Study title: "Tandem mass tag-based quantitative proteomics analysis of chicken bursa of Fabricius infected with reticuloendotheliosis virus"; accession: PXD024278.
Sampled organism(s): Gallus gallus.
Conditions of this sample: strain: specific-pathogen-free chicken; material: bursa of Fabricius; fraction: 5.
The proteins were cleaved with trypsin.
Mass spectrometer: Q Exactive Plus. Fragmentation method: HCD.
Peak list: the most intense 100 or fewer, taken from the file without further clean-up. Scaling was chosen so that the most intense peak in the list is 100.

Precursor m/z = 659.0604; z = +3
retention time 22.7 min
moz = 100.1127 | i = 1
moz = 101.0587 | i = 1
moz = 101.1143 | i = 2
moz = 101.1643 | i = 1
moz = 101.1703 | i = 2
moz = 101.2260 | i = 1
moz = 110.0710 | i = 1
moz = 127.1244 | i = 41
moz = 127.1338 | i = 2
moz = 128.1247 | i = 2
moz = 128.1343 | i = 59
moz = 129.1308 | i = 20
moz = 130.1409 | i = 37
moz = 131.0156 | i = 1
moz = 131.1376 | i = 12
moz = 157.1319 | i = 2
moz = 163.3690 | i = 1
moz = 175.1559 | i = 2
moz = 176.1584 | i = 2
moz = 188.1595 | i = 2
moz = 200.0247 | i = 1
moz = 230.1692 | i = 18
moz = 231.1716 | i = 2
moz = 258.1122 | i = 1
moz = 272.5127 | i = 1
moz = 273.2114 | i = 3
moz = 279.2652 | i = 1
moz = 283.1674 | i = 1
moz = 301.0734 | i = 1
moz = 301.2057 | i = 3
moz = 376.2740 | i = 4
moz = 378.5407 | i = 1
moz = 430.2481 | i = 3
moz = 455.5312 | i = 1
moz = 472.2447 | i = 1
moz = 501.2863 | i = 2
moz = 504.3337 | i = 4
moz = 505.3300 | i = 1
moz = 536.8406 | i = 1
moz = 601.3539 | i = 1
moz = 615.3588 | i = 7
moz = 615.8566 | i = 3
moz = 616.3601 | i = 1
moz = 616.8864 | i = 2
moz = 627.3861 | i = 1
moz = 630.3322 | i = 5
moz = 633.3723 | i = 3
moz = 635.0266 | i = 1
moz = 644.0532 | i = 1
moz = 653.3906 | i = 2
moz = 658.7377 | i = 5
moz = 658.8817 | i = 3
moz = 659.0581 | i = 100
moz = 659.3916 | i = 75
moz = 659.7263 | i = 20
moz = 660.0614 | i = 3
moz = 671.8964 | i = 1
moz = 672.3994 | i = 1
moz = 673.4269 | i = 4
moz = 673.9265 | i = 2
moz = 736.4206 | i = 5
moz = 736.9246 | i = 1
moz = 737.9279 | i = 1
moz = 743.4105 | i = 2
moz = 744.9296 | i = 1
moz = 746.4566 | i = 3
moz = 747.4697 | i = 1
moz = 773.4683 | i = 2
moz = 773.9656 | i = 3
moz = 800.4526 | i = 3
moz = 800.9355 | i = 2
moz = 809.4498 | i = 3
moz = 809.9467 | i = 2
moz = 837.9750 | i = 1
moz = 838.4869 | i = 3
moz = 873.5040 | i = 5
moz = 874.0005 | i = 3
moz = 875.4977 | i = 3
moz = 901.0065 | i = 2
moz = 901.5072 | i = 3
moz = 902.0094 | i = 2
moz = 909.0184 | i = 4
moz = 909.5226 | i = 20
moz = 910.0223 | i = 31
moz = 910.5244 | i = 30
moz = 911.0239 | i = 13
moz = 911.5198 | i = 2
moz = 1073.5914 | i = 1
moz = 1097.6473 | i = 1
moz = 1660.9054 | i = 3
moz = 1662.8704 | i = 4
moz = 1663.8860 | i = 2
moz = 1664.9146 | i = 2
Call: (+229.16)-AEAELK(+229.16)ELEQK(+229.16) [99%]
Formula: C79[13C]12H154N17[15N]3O27; Calculated monoisotopic mass: 1974.1606 Da; Mass error: -0.6 ppm; Share of listed intensity explained: 71%; Backbone bonds with an ion: 10 of 10; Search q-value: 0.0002; Neutral mass: 1974.159 Da; Residues whose order the peaks leave open: none
Ion assignments: reporter 127.1244; reporter 127.1338; reporter 128.1247; reporter 128.1343; reporter 129.1308; reporter 130.1409; reporter 131.1376; whole tag 230.1692; whole tag isotope 231.1716; a1 273.2114; b1 301.2057; y1 376.2740; b2 430.2481; b3 501.2863; y2 504.3337; b7 2+ 615.3588; b7 2+ isotope 615.8566; b7 2+ 2nd isotope 616.3601; y6 2+ 616.8864; b4 630.3322; y3 633.3723; parent-NH3 3+ 653.3906; parent 3+ 659.0581; parent 3+ isotope 659.3916; parent 3+ 2nd isotope 659.7263; parent 3+ 3rd isotope 660.0614; b8 2+ 671.8964; b8 2+ isotope 672.3994; y7 2+ 673.4269; y7 2+ isotope 673.9265; b9 2+ 736.4206; b9 2+ isotope 736.9246; b5 743.4105; y4 746.4566; y9 2+ 773.4683; y9 2+ isotope 773.9656; b10 2+ 800.4526; y10 2+ 837.9750; y5 875.4977